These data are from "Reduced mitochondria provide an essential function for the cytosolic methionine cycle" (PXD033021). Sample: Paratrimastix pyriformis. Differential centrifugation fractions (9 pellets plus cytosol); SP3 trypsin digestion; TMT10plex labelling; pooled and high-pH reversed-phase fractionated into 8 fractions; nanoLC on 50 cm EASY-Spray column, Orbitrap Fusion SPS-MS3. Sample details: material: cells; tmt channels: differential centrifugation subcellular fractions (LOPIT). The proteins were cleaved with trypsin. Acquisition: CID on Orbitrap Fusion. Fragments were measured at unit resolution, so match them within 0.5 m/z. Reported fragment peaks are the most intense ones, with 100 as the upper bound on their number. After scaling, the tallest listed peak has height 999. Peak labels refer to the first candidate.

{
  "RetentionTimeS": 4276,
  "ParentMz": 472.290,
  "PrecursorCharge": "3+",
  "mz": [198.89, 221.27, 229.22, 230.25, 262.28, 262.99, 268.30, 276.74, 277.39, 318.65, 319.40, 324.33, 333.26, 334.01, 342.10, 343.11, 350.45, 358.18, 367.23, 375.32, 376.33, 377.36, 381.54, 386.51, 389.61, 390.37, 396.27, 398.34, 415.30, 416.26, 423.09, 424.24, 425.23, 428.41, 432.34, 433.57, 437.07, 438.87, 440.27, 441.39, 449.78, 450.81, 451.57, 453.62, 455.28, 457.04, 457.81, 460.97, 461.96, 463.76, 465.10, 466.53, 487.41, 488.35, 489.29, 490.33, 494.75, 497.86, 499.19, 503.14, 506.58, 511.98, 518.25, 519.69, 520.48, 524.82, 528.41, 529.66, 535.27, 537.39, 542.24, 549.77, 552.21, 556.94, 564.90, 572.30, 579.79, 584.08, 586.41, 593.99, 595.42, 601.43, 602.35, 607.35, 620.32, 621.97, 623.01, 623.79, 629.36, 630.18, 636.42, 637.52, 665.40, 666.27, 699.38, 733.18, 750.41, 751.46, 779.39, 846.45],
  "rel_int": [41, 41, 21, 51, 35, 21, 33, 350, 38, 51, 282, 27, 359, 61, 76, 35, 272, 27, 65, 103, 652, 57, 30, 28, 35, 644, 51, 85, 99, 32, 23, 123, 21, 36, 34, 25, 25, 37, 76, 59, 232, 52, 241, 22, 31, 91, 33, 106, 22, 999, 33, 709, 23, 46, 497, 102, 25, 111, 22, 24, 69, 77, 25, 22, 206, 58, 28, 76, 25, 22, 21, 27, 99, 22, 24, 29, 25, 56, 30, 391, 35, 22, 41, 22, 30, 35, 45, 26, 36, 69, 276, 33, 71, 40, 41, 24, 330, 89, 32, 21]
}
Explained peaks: 376.33 -> y1+ | 489.29 -> y2+ | 636.42 -> y3+ | 750.41 -> y4+ | 424.24 -> b2+ | 552.21 -> b3+ | 276.74 -> b3++ | 665.40 -> b4+ | 333.26 -> b4++ | 779.39 -> b5+ | 390.37 -> b5++ | 463.76 -> b6++ | 520.48 -> b7++ | 396.27 -> a2+ | 466.53 -> prec-H2O+++ | 377.36 -> y1+ isotope | 425.23 -> b2+ isotope | 490.33 -> y2+ isotope | 637.52 -> y3+ isotope | 666.27 -> b4+ isotope | 751.46 -> y4+ isotope
Peptide: (+229.16)-GHQINFLK(+229.16) (0.99)
Modified residues: a TMT 6/10/11-plex tag on the N-terminus and a TMT 6/10/11-plex tag on K8
Chemical formula: C60[13C]8H109N15[15N]2O15
Theoretical neutral mass: 1413.8498 Da
Explained intensity: 56%
Backbone bonds with an ion: 6 of 7
Protein match: HECT E3 ubiquitin ligase (PAPYR_1323, A0ABQ8UTH5)
Position in protein: 3113-3120
Order not shown by the fragments: G1-H2